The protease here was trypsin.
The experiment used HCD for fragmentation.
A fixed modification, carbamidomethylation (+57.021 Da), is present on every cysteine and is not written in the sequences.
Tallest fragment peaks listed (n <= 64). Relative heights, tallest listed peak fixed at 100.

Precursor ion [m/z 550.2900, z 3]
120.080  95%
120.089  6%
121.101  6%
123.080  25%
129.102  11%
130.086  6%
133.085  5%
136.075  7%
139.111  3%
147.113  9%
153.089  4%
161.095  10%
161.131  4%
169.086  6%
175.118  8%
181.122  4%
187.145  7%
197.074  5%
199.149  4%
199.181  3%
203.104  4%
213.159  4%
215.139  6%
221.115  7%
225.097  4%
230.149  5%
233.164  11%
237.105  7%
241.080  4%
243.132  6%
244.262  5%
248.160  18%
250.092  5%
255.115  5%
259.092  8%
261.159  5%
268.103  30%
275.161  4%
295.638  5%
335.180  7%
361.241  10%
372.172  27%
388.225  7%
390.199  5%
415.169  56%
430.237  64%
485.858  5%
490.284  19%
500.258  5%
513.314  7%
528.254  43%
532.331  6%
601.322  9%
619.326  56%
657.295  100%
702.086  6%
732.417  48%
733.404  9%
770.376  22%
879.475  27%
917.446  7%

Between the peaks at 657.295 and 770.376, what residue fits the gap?
Taking the difference yields 113.081, in agreement with leucine or isoleucine (L/I), residue mass 113.084.

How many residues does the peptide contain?
13 residues long.

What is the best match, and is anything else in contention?
[+43.0058]-SHFIEIFLEELTK - 99%

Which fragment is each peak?
  147.113 y1
  248.160 y2
  361.241 y3
  181.122 y3(2+)
  490.284 y4
  619.326 y5
  732.417 y6
  879.475 y7
  268.103 b2
  415.169 b3
  528.254 b4
  657.295 b5
  770.376 b6
  917.446 b7
  129.102 y1-18
  130.086 y1-17
  230.149 y2-18
  601.322 y5-18
  250.092 b2-18
  500.258 a4
  187.145 internal LT-28
  215.139 internal LT
  233.164 internal FI-28
  241.080 internal EE-18
  243.132 internal IE
  259.092 internal EE
  261.159 internal FI
  372.172 internal LEE
  390.199 internal FIE
  120.080 F immonium

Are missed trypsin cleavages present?
It has none.

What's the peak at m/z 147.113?
The ion y1 gives the peak at m/z 147.113; it corresponds to the last residue (K), charge 1+.

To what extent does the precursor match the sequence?
By calculation the m/z is 550.2909, which means an error of -1.6 ppm.